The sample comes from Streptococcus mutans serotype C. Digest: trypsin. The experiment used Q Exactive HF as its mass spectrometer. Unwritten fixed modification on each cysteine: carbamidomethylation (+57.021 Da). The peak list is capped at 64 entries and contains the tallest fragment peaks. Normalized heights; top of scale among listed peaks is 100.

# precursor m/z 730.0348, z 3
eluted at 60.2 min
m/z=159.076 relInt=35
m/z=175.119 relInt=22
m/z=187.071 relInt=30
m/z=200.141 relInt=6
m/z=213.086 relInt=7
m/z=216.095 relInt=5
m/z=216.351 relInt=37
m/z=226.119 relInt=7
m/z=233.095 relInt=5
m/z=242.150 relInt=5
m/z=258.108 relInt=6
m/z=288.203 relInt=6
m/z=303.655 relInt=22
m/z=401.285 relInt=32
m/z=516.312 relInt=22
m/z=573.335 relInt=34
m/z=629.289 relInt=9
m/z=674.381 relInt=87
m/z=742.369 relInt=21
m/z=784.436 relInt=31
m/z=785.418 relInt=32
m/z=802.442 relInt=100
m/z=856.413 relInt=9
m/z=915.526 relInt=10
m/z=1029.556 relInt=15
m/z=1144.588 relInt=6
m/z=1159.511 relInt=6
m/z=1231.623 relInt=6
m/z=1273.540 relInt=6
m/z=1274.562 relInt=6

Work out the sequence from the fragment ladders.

The neutral mass calculated from the precursor m/z 730.0348 and charge 3+ is 2187.083 Da.

y series read C-terminus first; origin at water plus a proton (19.018):
y1 175.119: +156.101 = R
y2 288.203: +113.084 = L/I
y3 401.285: +113.082 = L/I
y4 516.312: +115.027 = D
y5 573.335: +57.023 = G
y6 674.381: +101.046 = T
y7 802.442: +128.061 = Q
y8 915.526: +113.084 = L/I
y9 1029.556: +114.030 = N
y10 1144.588: +115.032 = D
y11 1231.623: +87.035 = S
Taking the last y ion from MH+ leaves 956.47 = an unresolved gap

b series, N-terminal end first, starting from the mass of a proton (1.007):
b? 187.071: +186.064 = a gap consistent with W, or A + D, or E + G
b? 258.108: +71.037 = A
b? 629.289: +371.181 = an unresolved gap
b? 742.369: +113.080 = L/I
b? 856.413: +114.044 = N
b? 1159.511: +303.098 = an unresolved gap
b? 1273.540: +114.029 = N

b 856.413 plus y 1231.623 differs from the neutral mass plus two protons by 101.06 = T

Partial sequence: [186.064 Da]A[371.181 Da]LNTSDNLQTGDLLR. Read L as L or I.

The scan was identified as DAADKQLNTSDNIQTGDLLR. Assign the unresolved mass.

DA weighs 186.064, for the gap of 186.064.
DKQ weighs 371.180, for the gap of 371.181.
Whole peptide: calculated 2187.077 Da, measured 2187.083.

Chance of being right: 99%
Peak labels: a2 = 159.076 | y1 = 175.119 | b2 = 187.071 | internal-QL = 242.150 | b3 = 258.108 | y2 = 288.203 | y3 = 401.285 | y4 = 516.312 | y5 = 573.335 | b6 = 629.289 | y6 = 674.381 | b7 = 742.369 | y7-H2O = 784.436 | y7-NH3 = 785.418 | y7 = 802.442 | b8 = 856.413 | y8 = 915.526 | y9 = 1029.556 | y10 = 1144.588 | b11 = 1159.511 | y11 = 1231.623 | b12 = 1273.540